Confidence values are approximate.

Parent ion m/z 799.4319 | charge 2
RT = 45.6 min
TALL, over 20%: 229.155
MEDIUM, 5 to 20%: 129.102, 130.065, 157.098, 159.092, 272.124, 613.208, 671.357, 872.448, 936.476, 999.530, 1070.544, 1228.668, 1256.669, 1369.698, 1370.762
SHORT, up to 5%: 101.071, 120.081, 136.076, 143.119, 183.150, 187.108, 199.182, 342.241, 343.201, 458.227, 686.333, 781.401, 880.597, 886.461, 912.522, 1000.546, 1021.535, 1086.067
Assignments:
mz,ion
229.16,y2
342.24,y3
157.10,b2
272.12,b3
458.23,b5
999.53,b10
1070.54,b11
1369.70,b13
129.10,a2
187.11,int. VS
101.07,Q immonium
159.09,W immonium
Plausible peptides:
1. GVDVSLQGKDAWLPL (prob. 0.99)
Modified residues: none | Elemental formula: C73H116N18O22 | Intensity explained: 65% | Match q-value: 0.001 | Protein match: Receptor-interacting serine/threonine-protein kinase 4 (RIPK4, P57078) | Residues: 608-622 | Cleavage: one end was not made by the enzyme | Residues whose order the peaks leave open: G1-V2, V4-S5, L6-D10, P14-L15

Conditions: The sample was obtained from Homo sapiens. Conditions of this sample: strain: HEK293T; material: cells, anti-FLAG immunoprecipitate (DVL3 gel band); genotype: FLAG-DVL3 overexpression; treatment: RIPK4 co-expression; extract: unenriched digest. Enzyme used for proteolysis: trypsin. Instrument: LTQ Orbitrap Elite, HCD.